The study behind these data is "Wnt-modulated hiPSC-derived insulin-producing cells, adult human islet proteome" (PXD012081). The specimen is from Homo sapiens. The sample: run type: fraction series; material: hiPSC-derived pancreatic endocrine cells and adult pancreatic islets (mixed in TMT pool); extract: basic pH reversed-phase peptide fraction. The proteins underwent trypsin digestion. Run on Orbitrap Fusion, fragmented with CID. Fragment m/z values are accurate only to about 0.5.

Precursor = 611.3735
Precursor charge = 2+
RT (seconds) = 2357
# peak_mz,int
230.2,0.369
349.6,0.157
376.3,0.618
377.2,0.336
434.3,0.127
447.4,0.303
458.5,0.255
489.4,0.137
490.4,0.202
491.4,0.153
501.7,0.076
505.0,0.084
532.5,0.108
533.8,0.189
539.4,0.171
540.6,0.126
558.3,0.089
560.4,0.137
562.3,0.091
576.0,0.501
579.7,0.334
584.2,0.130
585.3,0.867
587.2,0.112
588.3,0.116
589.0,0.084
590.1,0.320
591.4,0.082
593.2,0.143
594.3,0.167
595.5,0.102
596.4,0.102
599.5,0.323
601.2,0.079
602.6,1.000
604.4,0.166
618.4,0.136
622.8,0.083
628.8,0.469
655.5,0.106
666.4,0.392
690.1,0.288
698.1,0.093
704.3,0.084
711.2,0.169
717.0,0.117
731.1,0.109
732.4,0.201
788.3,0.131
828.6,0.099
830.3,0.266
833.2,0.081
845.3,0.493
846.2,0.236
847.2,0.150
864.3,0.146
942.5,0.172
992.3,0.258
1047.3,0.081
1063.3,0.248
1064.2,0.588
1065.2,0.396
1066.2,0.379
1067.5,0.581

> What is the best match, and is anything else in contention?
* (tmt)-FGGLQNK(tmt): 0.99

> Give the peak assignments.
376.3 is y1, 490.4 is y2, 618.4 is y3, 788.3 is y5, 845.3 is y6, 434.3 is b2, 604.4 is b4, 732.4 is b5, 601.2 is y3-NH3, 602.6 is precursor-H2O++, 846.2 is y6 iso1